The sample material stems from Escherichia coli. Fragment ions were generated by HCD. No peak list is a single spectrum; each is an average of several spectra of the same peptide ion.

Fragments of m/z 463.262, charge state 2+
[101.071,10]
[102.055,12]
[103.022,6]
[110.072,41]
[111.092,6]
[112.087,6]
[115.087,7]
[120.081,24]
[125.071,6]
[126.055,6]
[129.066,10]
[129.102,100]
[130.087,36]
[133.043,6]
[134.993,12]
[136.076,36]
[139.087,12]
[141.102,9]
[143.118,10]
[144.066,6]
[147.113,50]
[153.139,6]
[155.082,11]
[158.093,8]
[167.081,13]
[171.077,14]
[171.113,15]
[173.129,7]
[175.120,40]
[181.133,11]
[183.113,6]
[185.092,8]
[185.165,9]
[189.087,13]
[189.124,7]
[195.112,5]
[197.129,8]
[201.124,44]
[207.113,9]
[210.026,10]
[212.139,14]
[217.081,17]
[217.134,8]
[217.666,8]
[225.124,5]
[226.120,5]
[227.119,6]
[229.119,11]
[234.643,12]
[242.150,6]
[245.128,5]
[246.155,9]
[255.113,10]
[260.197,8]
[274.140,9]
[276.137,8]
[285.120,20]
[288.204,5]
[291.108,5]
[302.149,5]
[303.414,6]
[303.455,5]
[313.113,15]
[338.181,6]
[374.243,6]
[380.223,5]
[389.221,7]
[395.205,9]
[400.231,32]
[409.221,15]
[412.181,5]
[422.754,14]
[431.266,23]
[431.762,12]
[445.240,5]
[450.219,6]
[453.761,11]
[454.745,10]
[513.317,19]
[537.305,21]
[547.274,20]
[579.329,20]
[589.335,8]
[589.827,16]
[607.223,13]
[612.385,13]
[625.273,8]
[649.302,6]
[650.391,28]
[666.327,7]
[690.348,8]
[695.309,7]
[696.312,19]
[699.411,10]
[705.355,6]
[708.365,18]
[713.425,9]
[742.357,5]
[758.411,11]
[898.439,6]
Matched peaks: y(1) +K at 147.113; y(2) +L at 260.197; y(3) +N at 374.243; y(4) +Y at 537.305; y(5) +L at 650.391; b(2) +M[Oxidation]K at 276.137; b(3) +L at 389.221; b(5) +YN at 666.327; y(1)-18 at 129.102; y(1)-17 at 130.087; b(2)-64 at 212.139; b(5)-17 at 649.302; precursor-64(2+) at 431.266; precursor-17(2+) at 454.745; immonium Y at 136.076; precursor-64(2+) iso1 at 431.762
Best match: M[Oxidation]KLYNLK
Match probability: 99%
Formula: C42H72N10O11S
Monoisotopic mass: 924.5103 Da
Matched intensity: 29%
Bonds covered: 5 of 6
Species: Escherichia coli
Order taken from the database: M1-K2